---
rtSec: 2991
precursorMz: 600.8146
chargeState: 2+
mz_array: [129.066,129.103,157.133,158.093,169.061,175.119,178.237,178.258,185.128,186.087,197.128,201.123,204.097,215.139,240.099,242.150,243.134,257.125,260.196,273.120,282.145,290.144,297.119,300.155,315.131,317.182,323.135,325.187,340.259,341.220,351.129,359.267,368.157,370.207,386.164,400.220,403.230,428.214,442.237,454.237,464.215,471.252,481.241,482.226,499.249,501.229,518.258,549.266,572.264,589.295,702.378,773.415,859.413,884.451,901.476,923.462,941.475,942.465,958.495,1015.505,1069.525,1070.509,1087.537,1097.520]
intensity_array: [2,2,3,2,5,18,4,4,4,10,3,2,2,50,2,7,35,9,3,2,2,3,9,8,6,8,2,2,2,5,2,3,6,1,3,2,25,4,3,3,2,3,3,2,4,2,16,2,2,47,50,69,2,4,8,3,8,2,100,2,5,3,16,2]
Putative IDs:
1. LEGQALADLDR - 0.99
Elemental formula: C50H85N15O19; Intensity explained: 86%; Cleavages seen: 10 of 10; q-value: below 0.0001; Neutral mass: 1199.615 Da
Assigned peaks: {"y9": 958.495, "y7": 773.415, "a2": 215.139, "y6": 702.378, "y5": 589.295, "b2": 243.134, "y3": 403.230, "y1": 175.119, "y10": 1087.537, "y4": 518.258, "internal GQ": 186.087, "internal EGQ-H2O": 297.119, "internal GQA": 257.125, "y8": 901.476, "b3": 300.155, "y9-NH3": 941.475, "internal EGQ": 315.131, "y10-H2O": 1069.525, "b5": 499.249, "b4": 428.214, "y8-NH3": 884.451, "internal AL": 185.128, "y8-H2O^2": 442.237, "y2": 290.144, "y10-NH3": 1070.509, "internal AL-CO": 157.133, "b5-H2O": 481.241, "b5-NH3": 482.226, "y2-NH3": 273.120, "a4": 400.220, "y1-NH3": 158.093, "y4-NH3": 501.229, "y5-NH3": 572.264, "b3-H2O": 282.145, "internal GQAL": 370.207}

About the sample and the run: Species of origin: Moorella thermoacetica ATCC 39073. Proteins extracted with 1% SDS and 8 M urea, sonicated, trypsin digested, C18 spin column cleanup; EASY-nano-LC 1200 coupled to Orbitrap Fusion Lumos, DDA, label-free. Recorded for this sample: strain: ATCC 39073. Proteolysis was carried out with trypsin. Fragmentation was carried out by HCD, with Orbitrap Fusion Lumos as the instrument.